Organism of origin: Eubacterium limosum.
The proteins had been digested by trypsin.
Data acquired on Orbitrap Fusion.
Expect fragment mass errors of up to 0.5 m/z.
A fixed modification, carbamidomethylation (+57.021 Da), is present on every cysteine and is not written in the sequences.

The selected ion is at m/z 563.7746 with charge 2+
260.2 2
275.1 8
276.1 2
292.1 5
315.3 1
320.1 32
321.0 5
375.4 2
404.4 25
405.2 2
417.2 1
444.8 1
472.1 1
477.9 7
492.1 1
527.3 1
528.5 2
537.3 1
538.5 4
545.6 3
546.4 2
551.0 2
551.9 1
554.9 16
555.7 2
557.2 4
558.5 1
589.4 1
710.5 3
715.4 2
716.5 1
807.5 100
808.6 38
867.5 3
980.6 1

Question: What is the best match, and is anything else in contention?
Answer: DGFPTAYDIK
How sure: 0.99
Not ruled out: none

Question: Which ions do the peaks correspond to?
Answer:
260.2: y2
292.1: a3
320.1: b3
404.4: y7²⁺
477.9: y8²⁺
538.5: y4
554.9: prec-H2O²⁺
710.5: y6
807.5: y7
808.6: y7 isotope
867.5: b8

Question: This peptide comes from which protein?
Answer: GntR family transcriptional regulator (B2M23_05765, A0A0U2WQM6), residues 129 to 138; number of other genes with the same peptide: 2.